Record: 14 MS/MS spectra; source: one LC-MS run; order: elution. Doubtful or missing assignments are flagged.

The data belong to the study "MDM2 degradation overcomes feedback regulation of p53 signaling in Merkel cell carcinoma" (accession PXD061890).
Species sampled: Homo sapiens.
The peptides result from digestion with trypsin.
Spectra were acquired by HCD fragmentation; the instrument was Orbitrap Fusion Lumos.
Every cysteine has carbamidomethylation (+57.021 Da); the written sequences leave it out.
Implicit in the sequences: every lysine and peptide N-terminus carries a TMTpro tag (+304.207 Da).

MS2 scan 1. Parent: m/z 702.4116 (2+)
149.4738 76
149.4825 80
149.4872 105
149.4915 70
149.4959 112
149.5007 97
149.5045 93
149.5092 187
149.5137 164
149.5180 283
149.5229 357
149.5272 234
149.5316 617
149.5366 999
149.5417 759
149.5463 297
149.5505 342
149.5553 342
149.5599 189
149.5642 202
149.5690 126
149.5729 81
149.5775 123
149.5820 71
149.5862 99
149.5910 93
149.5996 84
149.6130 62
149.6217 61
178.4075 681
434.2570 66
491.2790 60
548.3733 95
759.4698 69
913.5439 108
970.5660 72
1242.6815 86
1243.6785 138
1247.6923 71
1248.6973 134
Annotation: y2+ +PK 548.3733, y5+ +PGG 759.4698, y7+ +PG 913.5439, y8+ +G 970.5660, b1+ +Q[Deamidated] 434.2570, b2+ +G 491.2790
Leading candidate: Q[Deamidated]GPGPGGPK
Estimated confidence: more likely than not

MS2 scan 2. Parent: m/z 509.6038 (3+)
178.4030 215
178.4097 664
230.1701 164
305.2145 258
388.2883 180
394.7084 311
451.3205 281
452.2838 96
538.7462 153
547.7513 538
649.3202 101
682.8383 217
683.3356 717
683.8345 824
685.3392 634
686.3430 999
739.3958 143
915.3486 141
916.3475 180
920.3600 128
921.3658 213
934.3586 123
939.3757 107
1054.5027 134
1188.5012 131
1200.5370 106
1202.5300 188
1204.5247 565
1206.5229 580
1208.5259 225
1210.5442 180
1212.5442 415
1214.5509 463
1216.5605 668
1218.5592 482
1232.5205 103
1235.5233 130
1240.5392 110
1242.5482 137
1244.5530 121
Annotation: y1+ +K 451.3205, y4++ +AE[Cation:Na]D 394.7084, b1+ +F 452.2838, b4+ +ASE 739.3958, whole tag 305.2145
Leading candidate: FASEAEDK with a sodium ion in place of a proton (+21.982 Da); the site is not settled
Estimated confidence: less likely

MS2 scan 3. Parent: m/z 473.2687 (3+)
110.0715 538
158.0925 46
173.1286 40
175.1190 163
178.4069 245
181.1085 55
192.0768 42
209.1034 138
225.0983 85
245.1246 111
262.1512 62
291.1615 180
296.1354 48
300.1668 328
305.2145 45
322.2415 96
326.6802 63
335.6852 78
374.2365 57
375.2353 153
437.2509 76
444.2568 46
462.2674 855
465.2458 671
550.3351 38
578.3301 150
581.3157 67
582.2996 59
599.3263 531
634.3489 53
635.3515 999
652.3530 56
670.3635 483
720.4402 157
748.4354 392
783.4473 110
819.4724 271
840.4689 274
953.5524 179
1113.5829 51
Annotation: y1+ +R 175.1190, y2+ +S 262.1512, y3+ +L 375.2353, y4+ +S 462.2674, y5+ +H 599.3263, y5++ 300.1668, y6+ +A 670.3635, y6++ 335.6852, y7+ +L 783.4473, y8+ +G 840.4689, y9+ +L 953.5524, b1+ +C 465.2458, b2+ +L 578.3301, b3+ +G 635.3515, b4+ +L 748.4354, b5+ +A 819.4724, y1-NH3+ 158.0925, y2-NH3+ 245.1246, y4-H2O+ 444.2568, y5-H2O+ 581.3157, y5-NH3+ 582.2996, y5-H2O++ 291.1615, y6-H2O+ 652.3530, y6-H2O++ 326.6802, a1+ 437.2509, a2+ 550.3351, a4+ 720.4402, AH-CO internal 181.1085, AH internal 209.1034, HS internal 225.0983, AHS internal 296.1354, Imm-H 110.0715, whole tag 305.2145
Leading candidate: CLGLAHSLSR
Estimated confidence: almost certain
Monoisotopic mass: 1416.7832 Da | Termini: one end was not made by the enzyme

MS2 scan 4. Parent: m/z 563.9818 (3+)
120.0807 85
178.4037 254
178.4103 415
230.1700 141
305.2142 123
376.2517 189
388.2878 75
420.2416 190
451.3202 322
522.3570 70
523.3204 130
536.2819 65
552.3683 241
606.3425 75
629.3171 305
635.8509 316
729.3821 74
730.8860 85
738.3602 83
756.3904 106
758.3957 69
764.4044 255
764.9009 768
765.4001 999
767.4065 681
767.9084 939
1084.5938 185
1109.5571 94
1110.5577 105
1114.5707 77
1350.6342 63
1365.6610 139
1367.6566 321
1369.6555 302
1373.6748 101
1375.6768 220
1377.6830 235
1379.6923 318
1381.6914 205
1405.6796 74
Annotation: -
Leading candidate: no confident match

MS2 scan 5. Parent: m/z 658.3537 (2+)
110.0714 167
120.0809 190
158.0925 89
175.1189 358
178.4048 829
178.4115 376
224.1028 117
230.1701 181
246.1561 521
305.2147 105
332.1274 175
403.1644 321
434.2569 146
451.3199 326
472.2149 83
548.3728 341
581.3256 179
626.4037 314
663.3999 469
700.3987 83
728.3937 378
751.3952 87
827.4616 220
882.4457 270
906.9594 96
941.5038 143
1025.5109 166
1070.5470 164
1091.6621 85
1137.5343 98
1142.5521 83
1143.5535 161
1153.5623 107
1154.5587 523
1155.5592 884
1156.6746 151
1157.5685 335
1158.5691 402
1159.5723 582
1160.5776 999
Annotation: y1+ +R 175.1189, y2+ +A 246.1561, y7+ 882.4457, b1+ +E 434.2569, b2+ +F 581.3256, b3+ +F 728.3937, b4+ +V 827.4616, b5+ +N 941.5038, b6+ +E 1070.5470, y1-NH3+ 158.0925, y4-NH3+ 472.2149, a3+ 700.3987, Imm-F 120.0809, whole tag 305.2147
Leading candidate: EFFVNEAR
Estimated confidence: almost certain
Monoisotopic mass: 1314.6893 Da | Termini: one end was not made by the enzyme

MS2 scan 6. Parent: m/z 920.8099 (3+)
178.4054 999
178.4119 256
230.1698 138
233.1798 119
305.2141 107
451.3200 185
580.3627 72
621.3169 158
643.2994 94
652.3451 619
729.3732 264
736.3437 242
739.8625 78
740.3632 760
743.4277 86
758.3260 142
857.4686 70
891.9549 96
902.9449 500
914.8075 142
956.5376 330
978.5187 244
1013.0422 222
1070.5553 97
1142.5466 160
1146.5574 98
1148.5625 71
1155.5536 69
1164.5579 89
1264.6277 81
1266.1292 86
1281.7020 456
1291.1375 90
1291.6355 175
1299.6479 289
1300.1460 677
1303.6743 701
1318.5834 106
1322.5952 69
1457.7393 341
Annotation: y1+ +K 451.3200, y2+ +E 580.3627, y3+ +Y 743.4277, y4+ +N 857.4686, y5+ +V 956.5376, y8+ +PID[Cation:Na] 1303.6743, y8++ 652.3451, y12++ 1013.0422, y13++ +D 1070.5553, b4+ 621.3169, b5+ +D 736.3437, b9+ 1457.7393, b9++ 729.3732, b12++ +PID[Cation:Na] 902.9449, b16++ 1155.5536, b16-H2O++ 1146.5574, parent-H2O+++ 914.8075, whole tag 305.2141
Leading candidate: GGSDDSSKDPIDVNYEK with a sodium ion in place of a proton (+21.982 Da); the site is not settled
Estimated confidence: highly likely

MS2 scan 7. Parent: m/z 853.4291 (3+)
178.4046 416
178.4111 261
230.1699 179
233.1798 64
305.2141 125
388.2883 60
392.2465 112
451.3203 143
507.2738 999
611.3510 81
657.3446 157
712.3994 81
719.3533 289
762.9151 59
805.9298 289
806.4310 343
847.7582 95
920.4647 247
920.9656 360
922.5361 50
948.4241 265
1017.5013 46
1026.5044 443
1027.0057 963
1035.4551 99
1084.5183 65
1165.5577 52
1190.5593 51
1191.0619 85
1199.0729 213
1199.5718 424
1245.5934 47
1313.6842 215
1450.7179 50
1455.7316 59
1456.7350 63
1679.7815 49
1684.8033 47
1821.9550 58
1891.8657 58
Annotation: -
Leading candidate: no peptide assigned

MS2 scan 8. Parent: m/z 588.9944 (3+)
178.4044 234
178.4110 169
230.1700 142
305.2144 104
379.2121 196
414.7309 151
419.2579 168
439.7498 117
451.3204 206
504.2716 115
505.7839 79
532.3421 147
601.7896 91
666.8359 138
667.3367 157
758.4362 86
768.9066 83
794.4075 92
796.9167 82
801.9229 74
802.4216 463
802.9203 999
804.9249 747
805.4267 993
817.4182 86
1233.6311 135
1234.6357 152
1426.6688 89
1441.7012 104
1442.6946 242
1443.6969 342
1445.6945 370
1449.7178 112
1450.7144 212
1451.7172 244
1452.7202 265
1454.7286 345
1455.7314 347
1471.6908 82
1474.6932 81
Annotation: y1+ +K 451.3204, y4++ +YE[Cation:Na]L 439.7498, y5++ +E 504.2716, y7+ +PE 1233.6311, b1+ +N 419.2579, b2+ +L 532.3421, b4+ +PE 758.4362, whole tag 305.2144, y7+ isotope 1234.6357
Leading candidate: NLPEEYELK with a sodium ion in place of a proton (+21.982 Da) (unlocalised)
Estimated confidence: about even

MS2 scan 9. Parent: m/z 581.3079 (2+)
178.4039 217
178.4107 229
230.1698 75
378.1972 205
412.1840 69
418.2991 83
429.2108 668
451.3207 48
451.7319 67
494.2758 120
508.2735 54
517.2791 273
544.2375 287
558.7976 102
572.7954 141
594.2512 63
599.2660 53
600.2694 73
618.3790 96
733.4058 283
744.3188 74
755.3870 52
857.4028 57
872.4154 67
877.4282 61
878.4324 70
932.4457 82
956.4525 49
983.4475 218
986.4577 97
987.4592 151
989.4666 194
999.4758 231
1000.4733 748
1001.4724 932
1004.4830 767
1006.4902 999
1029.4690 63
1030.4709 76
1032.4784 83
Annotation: y4+ 544.2375, y6+ +AE 744.3188, b1+ +L 418.2991, b3+ +AE 618.3790, b4+ +D[Cation:Na] 755.3870, parent-NH3++ 572.7954
Leading candidate: LAEDFLQ with a sodium ion in place of a proton (+21.982 Da) (unlocalised)
Estimated confidence: less likely

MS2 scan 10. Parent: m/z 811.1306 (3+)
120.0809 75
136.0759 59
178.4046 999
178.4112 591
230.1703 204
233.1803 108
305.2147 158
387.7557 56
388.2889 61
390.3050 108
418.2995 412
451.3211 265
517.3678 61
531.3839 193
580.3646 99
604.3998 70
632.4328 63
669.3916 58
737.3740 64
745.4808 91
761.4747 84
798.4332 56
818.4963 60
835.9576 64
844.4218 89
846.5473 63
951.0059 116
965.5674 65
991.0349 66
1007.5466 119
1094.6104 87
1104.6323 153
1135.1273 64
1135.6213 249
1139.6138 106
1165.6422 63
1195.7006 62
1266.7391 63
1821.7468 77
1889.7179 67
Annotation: y1+ +K 451.3211, y2+ +E 580.3646, y11++ 951.0059, y12++ +L 1007.5466, b1+ +L 418.2995, b2+ +L 531.3839, b12++ 991.0349, a1+ 390.3050, a3+ 632.4328, whole tag 305.2147
Leading candidate: LLEETDKDGLEEK
Estimated confidence: less likely
Also possible: LLTT[Dehydrated]ILHSDGDLTEQGK (less likely); LLTTILHS[Dehydrated]DGDLTEQGK (less likely); LLTTILHSD[Dehydrated]GDLTEQGK (less likely)

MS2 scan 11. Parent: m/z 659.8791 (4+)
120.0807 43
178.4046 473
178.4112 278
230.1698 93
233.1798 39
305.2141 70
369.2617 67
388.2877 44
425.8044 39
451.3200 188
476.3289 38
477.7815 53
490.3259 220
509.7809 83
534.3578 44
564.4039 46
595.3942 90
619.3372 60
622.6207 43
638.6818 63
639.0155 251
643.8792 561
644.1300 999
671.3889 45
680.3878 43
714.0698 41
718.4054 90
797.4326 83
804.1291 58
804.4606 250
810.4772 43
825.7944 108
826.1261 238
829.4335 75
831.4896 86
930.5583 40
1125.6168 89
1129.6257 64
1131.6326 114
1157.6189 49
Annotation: y1+ +K 451.3200, y11++ 829.4335, b1++ +K 369.2617, b2++ +L 425.8044, b3++ +E 490.3259, b5++ +PI 595.3942, y2-CH4SO+ 534.3578, y11-CH4SO++ 797.4326, parent-CH4SO++++ 643.8792, whole tag 305.2141, parent-CH4SO++++ isotope 644.1300
Leading candidate: KLEPIWNEVGLEM[Oxidation]K, carrying a sodium ion in place of a proton (+21.982 Da) at an undetermined site
Estimated confidence: less likely

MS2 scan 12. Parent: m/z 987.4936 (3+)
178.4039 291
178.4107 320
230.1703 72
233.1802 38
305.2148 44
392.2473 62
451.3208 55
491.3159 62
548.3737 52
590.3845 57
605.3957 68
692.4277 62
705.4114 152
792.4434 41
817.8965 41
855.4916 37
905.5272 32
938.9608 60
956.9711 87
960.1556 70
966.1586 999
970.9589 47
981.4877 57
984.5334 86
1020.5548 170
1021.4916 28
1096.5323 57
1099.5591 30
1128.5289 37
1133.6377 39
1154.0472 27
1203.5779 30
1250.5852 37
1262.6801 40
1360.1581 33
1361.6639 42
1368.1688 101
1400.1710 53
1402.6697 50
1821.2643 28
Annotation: -
Leading candidate: no confident match

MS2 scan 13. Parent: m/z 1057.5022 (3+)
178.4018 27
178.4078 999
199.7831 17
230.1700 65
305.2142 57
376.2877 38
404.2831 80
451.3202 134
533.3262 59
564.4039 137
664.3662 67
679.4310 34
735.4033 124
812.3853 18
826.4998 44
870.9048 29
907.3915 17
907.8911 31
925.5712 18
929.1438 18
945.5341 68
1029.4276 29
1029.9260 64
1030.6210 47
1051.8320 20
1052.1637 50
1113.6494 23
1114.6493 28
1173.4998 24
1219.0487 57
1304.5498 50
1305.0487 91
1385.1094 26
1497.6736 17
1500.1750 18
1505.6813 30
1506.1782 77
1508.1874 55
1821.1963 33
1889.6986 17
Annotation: y1+ +K 451.3202, y2+ +I 564.4039, y3+ +D 679.4310, y4+ +F 826.4998, y5+ +V 925.5712, y7+ +ST 1113.6494, y11++ 812.3853, b1+ +V 404.2831, b2+ +E 533.3262, b3+ +M 664.3662, b4+ +A 735.4033, b6+ +PL 945.5341, a1+ 376.2877, parent-NH3+++ 1051.8320, whole tag 305.2142, parent-NH3+++ isotope 1052.1637, y7+ isotope 1114.6493
Leading candidate: VEMAPLNEEDDEDEDSTVFDIK with a sodium ion in place of a proton (+21.982 Da) (unlocalised)
Estimated confidence: highly likely

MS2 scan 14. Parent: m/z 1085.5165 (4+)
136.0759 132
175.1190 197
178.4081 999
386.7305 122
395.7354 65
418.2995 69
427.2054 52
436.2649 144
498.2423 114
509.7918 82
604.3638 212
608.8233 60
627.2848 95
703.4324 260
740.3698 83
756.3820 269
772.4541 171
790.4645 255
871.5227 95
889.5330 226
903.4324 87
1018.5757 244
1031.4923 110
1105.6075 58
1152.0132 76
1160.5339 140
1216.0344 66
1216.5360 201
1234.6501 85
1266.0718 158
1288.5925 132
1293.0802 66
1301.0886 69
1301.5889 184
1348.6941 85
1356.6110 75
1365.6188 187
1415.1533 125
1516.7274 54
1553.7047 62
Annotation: y1+ +R 175.1190, y3+ +HD 427.2054, y4+ +A 498.2423, y5+ +E 627.2848, y6+ +L 740.3698, y7+ +Y 903.4324, y8+ +Q 1031.4923, y9+ +E 1160.5339, y10+ +Q 1288.5925, y19++ 1216.0344, y21++ +AV 1301.0886, b1+ +L 418.2995, b3+ +GE 604.3638, b4+ +V 703.4324, b5+ +S 790.4645, b6+ +V 889.5330, b7+ +E 1018.5757, b8+ +S 1105.6075, b9+ +E 1234.6501, b10+ +N 1348.6941, y22-NH3++ 1356.6110, b5-H2O+ 772.4541, b6-H2O+ 871.5227, Imm-Y 136.0759, y21++ isotope 1301.5889
Leading candidate: LGEVSVESENYVQAVEEFQSCLNLQEQYLEAHDR, carrying a sodium ion in place of a proton (+21.982 Da) at an undetermined site
Estimated confidence: highly likely